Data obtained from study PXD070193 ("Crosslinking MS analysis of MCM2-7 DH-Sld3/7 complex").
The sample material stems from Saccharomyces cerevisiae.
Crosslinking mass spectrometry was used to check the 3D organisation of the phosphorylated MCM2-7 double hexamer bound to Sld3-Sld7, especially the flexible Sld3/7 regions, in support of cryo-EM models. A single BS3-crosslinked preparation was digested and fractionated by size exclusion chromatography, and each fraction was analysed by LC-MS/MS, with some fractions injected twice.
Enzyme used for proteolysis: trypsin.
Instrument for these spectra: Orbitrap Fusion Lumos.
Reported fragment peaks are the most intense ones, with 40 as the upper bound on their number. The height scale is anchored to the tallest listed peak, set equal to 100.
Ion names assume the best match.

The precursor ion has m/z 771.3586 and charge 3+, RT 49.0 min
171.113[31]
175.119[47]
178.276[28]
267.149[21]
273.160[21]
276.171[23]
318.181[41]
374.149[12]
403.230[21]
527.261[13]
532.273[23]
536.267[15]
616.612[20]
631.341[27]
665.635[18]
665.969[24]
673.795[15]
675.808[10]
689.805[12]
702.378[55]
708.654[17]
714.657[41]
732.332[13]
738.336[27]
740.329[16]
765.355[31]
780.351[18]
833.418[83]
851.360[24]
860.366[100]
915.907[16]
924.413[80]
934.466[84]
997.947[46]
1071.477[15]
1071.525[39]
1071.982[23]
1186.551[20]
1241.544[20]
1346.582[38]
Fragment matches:
175.119	y1 +R
403.230	y3 +ID
532.273	y4 +E
631.341	y5 +V
702.378	y6 +A
833.418	y7 +M
934.466	y8 +T
1071.525	y9 +H
536.267	y9 2+
1186.551	y10 +D
1346.582	y11 +C[+57.0215]
673.795	y11 2+
780.351	y13 2+ +NV
860.366	y14 2+ +C[+57.0215]
924.413	y15 2+ +K
997.947	y16 2+ +F
665.635	y16 3+
1071.477	y17 2+ +F
714.657	y17 3+
738.336	y18 3+ +A
171.113	b2 +VA
318.181	b3 +F
1241.544	b10
689.805	b11 2+ +H
740.329	b12 2+ +T
527.261	y9-H2O 2+
851.360	y14-H2O 2+
915.907	y15-NH3 2+
765.355	precursor-H2O 3+
276.171	internal-FK
374.149	internal-C[+57.0215]NV
665.969	y16 3+ iso1
1071.982	y17 2+ iso1
Interpretation: VAFFKC[+57.0215]NVC[+57.0215]DHTMAVEIDR
Chance of being right: 0.99
Mods: carbamidomethylation on C6 and carbamidomethylation on C9 | Molecular formula: C99H154N28O30S3 | Monoisotopic mass: 2311.0548 Da | Precursor error: -0.3 ppm | Backbone bonds with an ion: 16 of 18 | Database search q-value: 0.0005 | Protein match: DNA replication licensing factor MCM4 (MCM4, P30665) | Residues: 344-362 | Observed mass: 2311.054 Da